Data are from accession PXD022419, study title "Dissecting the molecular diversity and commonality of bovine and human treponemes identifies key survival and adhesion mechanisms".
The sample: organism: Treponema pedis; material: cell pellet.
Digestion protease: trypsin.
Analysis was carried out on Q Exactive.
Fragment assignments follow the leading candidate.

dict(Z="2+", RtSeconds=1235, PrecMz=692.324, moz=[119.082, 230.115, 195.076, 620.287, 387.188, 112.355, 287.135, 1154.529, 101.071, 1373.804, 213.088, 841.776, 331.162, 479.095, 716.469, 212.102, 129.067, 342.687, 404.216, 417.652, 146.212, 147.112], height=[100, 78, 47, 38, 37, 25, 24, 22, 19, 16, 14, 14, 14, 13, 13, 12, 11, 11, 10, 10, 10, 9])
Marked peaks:
  147.112 y1
  404.216 y3
  620.287 y5
  1154.529 y10
  230.115 b2
  331.162 b3
  387.188 y3-NH3
  212.102 b2-H2O
  213.088 b2-NH3
  287.135 int. QTG
  101.071 immonium Q
Potential peptides:
* TQTGQTFSEQEK (confidence 0.90)
Modifications: none | Monoisotopic mass: 1382.6314 Da | Matched intensity: 51% | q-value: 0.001 | Protein: Uncharacterized protein (TPE_2544, S6A522) | Residues the ladder does not order: T1-Q2, G4-F7, S8-E9, Q10-E11